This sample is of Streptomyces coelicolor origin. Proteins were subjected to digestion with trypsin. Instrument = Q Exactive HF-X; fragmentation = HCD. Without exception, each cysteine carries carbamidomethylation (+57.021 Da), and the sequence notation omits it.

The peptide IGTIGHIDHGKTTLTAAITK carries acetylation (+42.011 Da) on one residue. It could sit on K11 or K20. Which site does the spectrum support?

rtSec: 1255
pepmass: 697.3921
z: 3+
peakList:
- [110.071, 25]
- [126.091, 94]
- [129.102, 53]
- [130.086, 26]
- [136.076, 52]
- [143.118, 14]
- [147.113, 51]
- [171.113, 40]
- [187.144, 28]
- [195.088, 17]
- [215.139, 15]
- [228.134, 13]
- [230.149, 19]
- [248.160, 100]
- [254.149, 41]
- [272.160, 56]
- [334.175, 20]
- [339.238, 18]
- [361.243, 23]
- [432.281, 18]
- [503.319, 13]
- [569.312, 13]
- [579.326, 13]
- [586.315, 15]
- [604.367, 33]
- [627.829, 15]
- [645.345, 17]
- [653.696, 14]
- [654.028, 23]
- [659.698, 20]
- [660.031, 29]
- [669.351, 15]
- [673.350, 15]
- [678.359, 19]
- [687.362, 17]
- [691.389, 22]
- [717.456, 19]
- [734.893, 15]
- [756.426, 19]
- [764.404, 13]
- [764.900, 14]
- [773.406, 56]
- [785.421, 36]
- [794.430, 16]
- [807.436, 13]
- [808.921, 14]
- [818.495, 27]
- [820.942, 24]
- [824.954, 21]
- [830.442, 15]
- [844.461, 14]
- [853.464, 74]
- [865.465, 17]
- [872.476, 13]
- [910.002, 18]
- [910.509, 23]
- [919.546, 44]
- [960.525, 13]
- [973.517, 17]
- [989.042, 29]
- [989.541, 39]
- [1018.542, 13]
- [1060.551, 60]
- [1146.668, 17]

Localized to K11: IGTIGHIDHGK[Acetyl]TTLTAAITK. The fragment evidence, y1 at 147.113, y2 at 248.160 and y9 at 919.546, agrees with K11 but not with K20.

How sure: near certain
Peaks accounted for: 248.160 (y2); 126.091 (immonium K(ac)-17); 853.464 (y16^2+); 272.160 (b3); 129.102 (y1-18); 147.113 (y1); 919.546 (y9); 254.149 (b3-18); 171.113 (b2); 989.541 (y19^2+ iso1); 785.421 (b15-18^2+); 604.367 (y6); 660.031 (y19^3+ iso1); 989.042 (y19^2+); 187.144 (TI-28 internal); 818.495 (y8); 130.086 (y1-17); 110.071 (immonium H); 820.942 (b16-18^2+); 910.509 (y17^2+ iso1); 361.243 (y3); 691.389 (p-18^3+); 824.954 (y15^2+); 659.698 (y19^3+); 756.426 (y14^2+); 678.359 (b13-18^2+); 230.149 (y2-18); 717.456 (y7); 910.002 (y17^2+); 432.281 (y4); 195.088 (GH internal); 1146.668 (y11); 687.362 (b13^2+); 865.465 (b17^2+); 794.430 (b15^2+); 627.829 (b12-18^2+); 734.893 (b14-18^2+); 586.315 (b11^2+); 215.139 (TI internal); 844.461 (y16-18^2+); 143.118 (a2); 228.134 (GK[Acetyl] internal); 503.319 (y5); 960.525 (y18^2+); 807.436 (b8); 579.326 (b6)